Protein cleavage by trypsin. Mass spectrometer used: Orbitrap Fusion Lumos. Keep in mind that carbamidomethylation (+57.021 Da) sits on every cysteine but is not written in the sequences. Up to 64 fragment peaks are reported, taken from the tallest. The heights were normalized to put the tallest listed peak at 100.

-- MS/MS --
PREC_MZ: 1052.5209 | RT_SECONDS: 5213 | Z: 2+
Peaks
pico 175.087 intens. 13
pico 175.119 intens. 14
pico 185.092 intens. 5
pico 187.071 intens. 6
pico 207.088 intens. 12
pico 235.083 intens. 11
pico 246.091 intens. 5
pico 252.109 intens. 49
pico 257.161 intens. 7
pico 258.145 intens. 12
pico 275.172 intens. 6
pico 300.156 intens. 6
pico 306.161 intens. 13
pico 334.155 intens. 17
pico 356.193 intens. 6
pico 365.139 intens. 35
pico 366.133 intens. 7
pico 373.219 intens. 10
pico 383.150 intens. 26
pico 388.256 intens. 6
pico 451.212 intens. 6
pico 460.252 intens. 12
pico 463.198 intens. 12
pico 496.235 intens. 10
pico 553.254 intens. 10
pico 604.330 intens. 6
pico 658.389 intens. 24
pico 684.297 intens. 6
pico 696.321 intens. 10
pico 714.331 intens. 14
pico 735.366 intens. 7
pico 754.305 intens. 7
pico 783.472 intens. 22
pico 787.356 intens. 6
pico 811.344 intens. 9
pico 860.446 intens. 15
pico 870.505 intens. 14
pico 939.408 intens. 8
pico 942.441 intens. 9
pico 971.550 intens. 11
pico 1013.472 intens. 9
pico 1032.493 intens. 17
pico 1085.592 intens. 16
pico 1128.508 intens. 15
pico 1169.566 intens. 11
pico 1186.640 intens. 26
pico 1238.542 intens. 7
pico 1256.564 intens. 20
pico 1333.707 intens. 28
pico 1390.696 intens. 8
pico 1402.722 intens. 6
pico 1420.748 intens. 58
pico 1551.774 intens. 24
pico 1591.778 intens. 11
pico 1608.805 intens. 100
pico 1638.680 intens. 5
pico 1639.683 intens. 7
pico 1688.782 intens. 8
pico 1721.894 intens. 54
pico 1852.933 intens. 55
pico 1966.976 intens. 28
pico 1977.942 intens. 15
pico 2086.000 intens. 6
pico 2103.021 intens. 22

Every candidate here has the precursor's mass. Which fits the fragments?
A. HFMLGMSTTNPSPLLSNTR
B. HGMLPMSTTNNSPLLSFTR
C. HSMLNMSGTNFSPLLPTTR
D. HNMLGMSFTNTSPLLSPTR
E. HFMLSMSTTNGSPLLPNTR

The answer is D.

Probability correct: 0.99
Peaks accounted for: y15 at 1608.805, y13 at 1420.748, y17 at 1852.933, y16 at 1721.894, b2 at 252.109, b3-H2O at 365.139, y12 at 1333.707, y18 at 1966.976, y11 at 1186.640, b3 at 383.150, y14 at 1551.774, y7 at 783.472, y10 at 1085.592, y1 at 175.119, y8 at 870.505, y4 at 460.252, y9 at 971.550, y15-NH3 at 1591.778, b2-NH3 at 235.083, y3 at 373.219, b5 at 553.254, b4 at 496.235, b7-NH3 at 754.305, y13-H2O at 1402.722, y3-NH3 at 356.193, b6 at 684.297, int(NM) at 246.091, int(SP) at 185.092